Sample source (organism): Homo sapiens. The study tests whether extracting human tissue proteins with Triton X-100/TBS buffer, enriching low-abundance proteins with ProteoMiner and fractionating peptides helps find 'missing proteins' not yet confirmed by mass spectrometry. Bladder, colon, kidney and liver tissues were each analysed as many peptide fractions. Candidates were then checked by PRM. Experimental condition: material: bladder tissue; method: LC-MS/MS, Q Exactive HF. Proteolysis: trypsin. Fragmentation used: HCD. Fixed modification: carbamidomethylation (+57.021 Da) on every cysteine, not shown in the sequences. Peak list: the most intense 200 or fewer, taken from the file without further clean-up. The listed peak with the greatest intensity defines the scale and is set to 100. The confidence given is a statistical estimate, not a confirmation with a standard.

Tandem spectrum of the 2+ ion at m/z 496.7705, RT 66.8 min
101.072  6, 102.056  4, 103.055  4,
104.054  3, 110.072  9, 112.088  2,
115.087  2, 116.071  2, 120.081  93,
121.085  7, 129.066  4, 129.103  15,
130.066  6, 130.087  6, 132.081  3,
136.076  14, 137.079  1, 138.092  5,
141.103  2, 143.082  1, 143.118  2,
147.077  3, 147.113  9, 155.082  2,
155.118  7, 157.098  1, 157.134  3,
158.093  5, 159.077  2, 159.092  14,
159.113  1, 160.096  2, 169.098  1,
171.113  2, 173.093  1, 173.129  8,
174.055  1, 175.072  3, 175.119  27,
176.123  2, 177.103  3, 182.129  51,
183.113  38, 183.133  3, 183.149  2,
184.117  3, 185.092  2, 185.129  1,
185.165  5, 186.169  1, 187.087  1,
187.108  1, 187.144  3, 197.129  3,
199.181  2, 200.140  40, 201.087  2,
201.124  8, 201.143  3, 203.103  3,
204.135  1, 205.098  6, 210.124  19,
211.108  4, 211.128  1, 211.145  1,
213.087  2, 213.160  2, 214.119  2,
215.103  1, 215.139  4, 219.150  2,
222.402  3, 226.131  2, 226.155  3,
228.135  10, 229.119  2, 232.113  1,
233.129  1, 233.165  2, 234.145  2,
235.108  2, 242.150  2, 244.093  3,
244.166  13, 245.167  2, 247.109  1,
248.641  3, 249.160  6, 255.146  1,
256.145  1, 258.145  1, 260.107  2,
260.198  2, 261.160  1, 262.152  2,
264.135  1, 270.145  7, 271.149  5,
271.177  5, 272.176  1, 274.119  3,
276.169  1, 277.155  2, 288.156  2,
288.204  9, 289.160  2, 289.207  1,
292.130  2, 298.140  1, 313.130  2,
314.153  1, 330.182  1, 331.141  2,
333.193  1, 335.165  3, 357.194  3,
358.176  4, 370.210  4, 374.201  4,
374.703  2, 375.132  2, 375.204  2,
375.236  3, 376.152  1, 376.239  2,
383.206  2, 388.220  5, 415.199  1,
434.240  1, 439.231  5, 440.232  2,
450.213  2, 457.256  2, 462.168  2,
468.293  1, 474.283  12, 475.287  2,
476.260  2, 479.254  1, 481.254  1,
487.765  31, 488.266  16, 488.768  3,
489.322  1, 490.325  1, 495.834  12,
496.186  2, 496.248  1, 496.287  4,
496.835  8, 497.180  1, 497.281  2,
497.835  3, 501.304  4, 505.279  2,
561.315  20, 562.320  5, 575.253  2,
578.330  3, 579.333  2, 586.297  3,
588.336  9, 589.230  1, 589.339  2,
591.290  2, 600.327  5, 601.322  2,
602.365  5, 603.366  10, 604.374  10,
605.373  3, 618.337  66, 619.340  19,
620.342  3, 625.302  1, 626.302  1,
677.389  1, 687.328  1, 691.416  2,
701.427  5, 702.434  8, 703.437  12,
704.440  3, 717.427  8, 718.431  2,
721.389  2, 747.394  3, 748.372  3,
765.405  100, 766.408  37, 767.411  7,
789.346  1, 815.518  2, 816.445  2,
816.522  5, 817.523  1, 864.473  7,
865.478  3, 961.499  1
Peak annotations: 175.119 -> y1 +R; 288.204 -> y2 +I; 474.283 -> y3 +W; 561.315 -> y4 +S; 618.337 -> y5 +G; 765.405 -> y6 +F; 383.206 -> y6++; 864.473 -> y7 +V; 228.135 -> b2 +QV; 158.093 -> y1-NH3; 271.177 -> y2-NH3; 457.256 -> y3-NH3; 600.327 -> y5-H2O; 747.394 -> y6-H2O; 374.201 -> y6-H2O++; 210.124 -> b2-H2O; 211.108 -> b2-NH3; 357.194 -> b3-H2O; 358.176 -> b3-NH3; 415.199 -> b4-NH3; 687.328 -> b6-H2O; 101.072 -> a1; 200.140 -> a2; 487.765 -> precursor-H2O++; 177.103 -> internal FG-CO; 205.098 -> internal FG; 274.119 -> internal SW; 292.130 -> internal FGS; 313.130 -> internal GSW-H2O; 331.141 -> internal GSW; 112.088 -> imm(R-NH3); 120.081 -> imm(F); 159.092 -> imm(W); 121.085 -> imm(F) isotope; 160.096 -> imm(W) isotope; 176.123 -> y1 isotope; 201.143 -> a2 isotope; 211.128 -> b2-H2O isotope; 289.207 -> y2 isotope; 374.703 -> y6-H2O++ isotope; 475.287 -> y3 isotope; 488.266 -> precursor-H2O++ isotope; 488.768 -> precursor-H2O++ 2nd isotope; 562.320 -> y4 isotope; 619.340 -> y5 isotope; 620.342 -> y5 2nd isotope; 766.408 -> y6 isotope; 767.411 -> y6 2nd isotope; 865.478 -> y7 isotope
Rank 1: QVFGSWIR
Chance of being right: 0.99
Chemical formula: C47H69N13O11
Monoisotopic mass: 991.5240 Da
Intensity explained: 53%
Residues whose order the peaks leave open: none